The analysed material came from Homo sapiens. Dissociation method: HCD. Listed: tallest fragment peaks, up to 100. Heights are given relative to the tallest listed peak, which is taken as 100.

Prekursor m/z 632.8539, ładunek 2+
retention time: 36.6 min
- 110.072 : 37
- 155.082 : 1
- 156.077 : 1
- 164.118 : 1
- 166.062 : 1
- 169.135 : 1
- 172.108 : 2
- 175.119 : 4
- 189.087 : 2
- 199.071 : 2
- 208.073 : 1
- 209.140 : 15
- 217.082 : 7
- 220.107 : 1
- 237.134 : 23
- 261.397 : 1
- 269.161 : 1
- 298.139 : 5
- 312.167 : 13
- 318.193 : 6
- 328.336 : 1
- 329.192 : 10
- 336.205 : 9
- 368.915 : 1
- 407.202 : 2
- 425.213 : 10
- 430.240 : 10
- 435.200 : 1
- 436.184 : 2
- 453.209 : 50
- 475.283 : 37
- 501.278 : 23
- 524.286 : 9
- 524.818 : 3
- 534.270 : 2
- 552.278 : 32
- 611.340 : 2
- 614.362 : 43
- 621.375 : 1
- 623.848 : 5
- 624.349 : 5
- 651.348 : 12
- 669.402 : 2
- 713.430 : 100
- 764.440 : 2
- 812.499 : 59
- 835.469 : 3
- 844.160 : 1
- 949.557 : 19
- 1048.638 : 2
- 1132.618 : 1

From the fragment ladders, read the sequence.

The precursor at m/z 632.8539 with charge 2+ has a neutral mass of 1263.693 Da.

In the y series, reading runs from the C-terminus and begins at water plus a proton (19.018):
y1 175.119: +156.101 = R
y3 329.192: +154.073 = a mass that would fit G + P
y4 430.240: +101.048 = T
y5 501.278: +71.038 = A
y6 614.362: +113.084 = L/I
y7 713.430: +99.068 = V
y8 812.499: +99.069 = V
y9 949.557: +137.058 = H
End of the y ladder to MH+: 315.14 = a gap, not read here

b ladder, read from the N-terminal end, beginning with a proton (1.007):
b2 217.082: +216.075 = a mass that would fit D + T, or E + S
b4 453.209: +236.127 = a mass that would fit H + V
b5 552.278: +99.069 = V
b6 651.348: +99.070 = V
b8 835.469: +184.121 = a mass that would fit A + L/I

From b 217.082, y 949.557 and the neutral mass: 99.07 = V

From these steps alone: [216.075 Da]VHVVLAT[154.073 Da]R. Any L could be I.

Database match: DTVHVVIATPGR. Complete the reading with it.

216.075: DT, 216.075 by calculation
154.073: PG, 154.074 by calculation
Its calculated mass is 1263.694 Da, and the precursor gives 1263.693.

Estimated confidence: near certain
Marked peaks: 713.43 [y7], 812.50 [y8], 453.21 [b4], 614.36 [y6], 110.07 [imm. H], 475.28 [y9²⁺], 552.28 [b5], 237.13 [int VH], 501.28 [y5], 949.56 [y9], 209.14 [int VH-CO], 312.17 [y3-NH3], 651.35 [b6], 425.21 [a4], 430.24 [y4], 329.19 [y3], 524.29 [a5], 336.21 [int VHV], 217.08 [b2], 298.14 [b3-H2O], 624.35 [p-H2O²⁺ isotope], 623.85 [p-H2O²⁺], 175.12 [y1], 524.82 [y10²⁺], 835.47 [b8], 189.09 [a2], 199.07 [b2-H2O], 534.27 [b5-H2O], 435.20 [b4-H2O], 155.08 [int PG]